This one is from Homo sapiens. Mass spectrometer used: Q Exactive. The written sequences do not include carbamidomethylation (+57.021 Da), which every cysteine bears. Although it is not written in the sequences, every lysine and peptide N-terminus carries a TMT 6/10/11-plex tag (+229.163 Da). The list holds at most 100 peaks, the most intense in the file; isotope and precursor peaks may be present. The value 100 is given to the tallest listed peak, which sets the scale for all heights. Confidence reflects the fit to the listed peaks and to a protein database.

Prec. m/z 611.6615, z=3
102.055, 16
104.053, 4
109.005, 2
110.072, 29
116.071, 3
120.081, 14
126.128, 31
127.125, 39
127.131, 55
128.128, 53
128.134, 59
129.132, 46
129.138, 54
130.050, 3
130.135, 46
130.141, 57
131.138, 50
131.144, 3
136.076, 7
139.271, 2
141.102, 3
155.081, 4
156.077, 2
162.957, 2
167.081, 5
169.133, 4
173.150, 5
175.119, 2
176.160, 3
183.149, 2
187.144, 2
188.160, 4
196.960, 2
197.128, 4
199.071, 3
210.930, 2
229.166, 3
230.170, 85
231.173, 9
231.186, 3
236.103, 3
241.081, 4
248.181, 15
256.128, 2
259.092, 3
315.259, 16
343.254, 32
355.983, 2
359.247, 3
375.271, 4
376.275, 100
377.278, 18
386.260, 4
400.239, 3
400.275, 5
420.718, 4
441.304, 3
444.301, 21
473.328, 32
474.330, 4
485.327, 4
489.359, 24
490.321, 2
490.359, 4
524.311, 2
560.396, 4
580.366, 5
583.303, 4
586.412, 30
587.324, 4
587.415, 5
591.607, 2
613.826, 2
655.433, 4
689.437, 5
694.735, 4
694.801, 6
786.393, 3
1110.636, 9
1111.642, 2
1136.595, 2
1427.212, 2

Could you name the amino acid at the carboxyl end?
Residue: lysine (K).

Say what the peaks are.
imm(E) 102.055; imm(F) 120.081; reporter ion 126.128; reporter ion 127.125; reporter ion 127.131; reporter ion 128.128; reporter ion 128.134; reporter ion 129.132; reporter ion 129.138; reporter ion 130.135; reporter ion 130.141; reporter ion 131.138; reporter ion 131.144; whole tag 230.170; whole tag iso1 231.173; a1 315.259; b1 343.254; y1-NH3 359.247; y1 376.275; y1 iso1 377.278; y2 489.359; b2 490.321; y2 iso1 490.359; y3 560.396; y4 689.437

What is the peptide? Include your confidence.
1. IFPFNS[Phospho]EEAIK (0.90)

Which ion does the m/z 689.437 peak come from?
At m/z 689.437: y4, corresponding to the last 4 residues (EAIK), charge 1+.

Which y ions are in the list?
y1, y2, y3 and y4.